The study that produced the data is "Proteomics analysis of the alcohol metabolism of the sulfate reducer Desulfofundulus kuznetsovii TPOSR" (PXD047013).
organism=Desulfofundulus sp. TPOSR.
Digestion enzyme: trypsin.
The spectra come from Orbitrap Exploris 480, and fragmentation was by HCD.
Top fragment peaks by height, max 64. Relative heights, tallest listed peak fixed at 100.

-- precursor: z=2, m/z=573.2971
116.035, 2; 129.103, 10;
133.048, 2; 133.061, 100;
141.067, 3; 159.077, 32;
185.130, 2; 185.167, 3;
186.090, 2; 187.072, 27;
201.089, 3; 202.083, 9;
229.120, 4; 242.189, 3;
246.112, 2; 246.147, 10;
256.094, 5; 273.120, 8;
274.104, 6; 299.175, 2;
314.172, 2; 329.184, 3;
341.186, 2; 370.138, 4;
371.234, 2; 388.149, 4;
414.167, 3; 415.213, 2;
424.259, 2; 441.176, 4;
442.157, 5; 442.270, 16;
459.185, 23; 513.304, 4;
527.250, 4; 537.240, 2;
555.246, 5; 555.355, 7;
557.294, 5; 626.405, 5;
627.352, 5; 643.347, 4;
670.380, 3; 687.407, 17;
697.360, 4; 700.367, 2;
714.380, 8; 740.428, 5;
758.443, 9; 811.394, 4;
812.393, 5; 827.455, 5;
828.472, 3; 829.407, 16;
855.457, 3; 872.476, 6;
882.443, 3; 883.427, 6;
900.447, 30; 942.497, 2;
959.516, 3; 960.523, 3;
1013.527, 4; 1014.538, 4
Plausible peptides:
* DASNALKEAIN 99%
Chemical formula: C47H80N14O19 | Precursor mass error: +6.3 ppm | Explained intensity: 82% | Backbone bonds with an ion: 8 of 10 | Source protein: Methyltransferase cognate corrinoid proteins (SAMN02745219_02135, A0A1M6HWI9) | Order not shown by the fragments: D1-A2, L6-K7
Fragment annotation:
133.06	y1
246.15	y2
687.41	y6
758.44	y7
959.52	y9
187.07	b2
274.10	b3
388.15	b4
459.19	b5
700.37	b7
829.41	b8
415.21	b8^2+
900.45	b9
1013.53	b10
116.04	y1-NH3
229.12	y2-NH3
299.18	y3-H2O
557.29	y5-NH3
670.38	y6-NH3
740.43	y7-H2O
855.46	y8-NH3
942.50	y9-NH3
256.09	b3-H2O
370.14	b4-H2O
441.18	b5-H2O
442.16	b5-NH3
555.25	b6-NH3
811.39	b8-H2O
882.44	b9-H2O
883.43	b9-NH3
159.08	a2
246.11	a3
185.13	internal-AL
186.09	internal-NA
201.09	internal-EA
202.08	internal-SN
242.19	internal-LK
273.12	internal-ASN
314.17	internal-EAI
329.18	internal-KEA
371.23	internal-LKE
442.27	internal-ALKE
960.52	y9 iso1
1014.54	b10 iso1